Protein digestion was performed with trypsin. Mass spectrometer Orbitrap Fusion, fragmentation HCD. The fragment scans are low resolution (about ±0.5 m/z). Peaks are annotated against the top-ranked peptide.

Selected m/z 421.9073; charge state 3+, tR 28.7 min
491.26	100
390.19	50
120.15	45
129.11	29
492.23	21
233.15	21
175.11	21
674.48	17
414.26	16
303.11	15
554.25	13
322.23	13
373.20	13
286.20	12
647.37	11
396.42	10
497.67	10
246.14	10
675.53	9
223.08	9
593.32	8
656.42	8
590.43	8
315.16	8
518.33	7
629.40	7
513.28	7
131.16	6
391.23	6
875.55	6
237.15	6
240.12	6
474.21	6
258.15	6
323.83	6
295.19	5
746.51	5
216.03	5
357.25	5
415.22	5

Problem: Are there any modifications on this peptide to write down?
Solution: No.

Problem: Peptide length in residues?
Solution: The peptide has 11 residues.

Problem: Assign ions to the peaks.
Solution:
y1	175.11
y2	303.11
y3	390.19
y4	491.26
y4^2	246.14
y5	590.43
y6	647.37
y7	746.51
y8	875.55
b4	518.33
b6	674.48
y2-17	286.20
y4-17	474.21
y6-18	629.40
y6-18^2	315.16
b6-18	656.42
a2	233.15
y3-17 or y10^3	373.20
F immonium	120.15
y3 isotope	391.23
y4 isotope	492.23
b6 isotope	675.53

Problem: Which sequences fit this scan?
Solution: FLKEVGVTSQR
ID confidence: near certain, 99%
Alternatives: n/a

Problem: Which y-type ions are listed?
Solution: y1, y2, y3, y4, y5, y6, y7 and y8.

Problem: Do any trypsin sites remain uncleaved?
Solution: Missed cleavage count: 1; located after K3.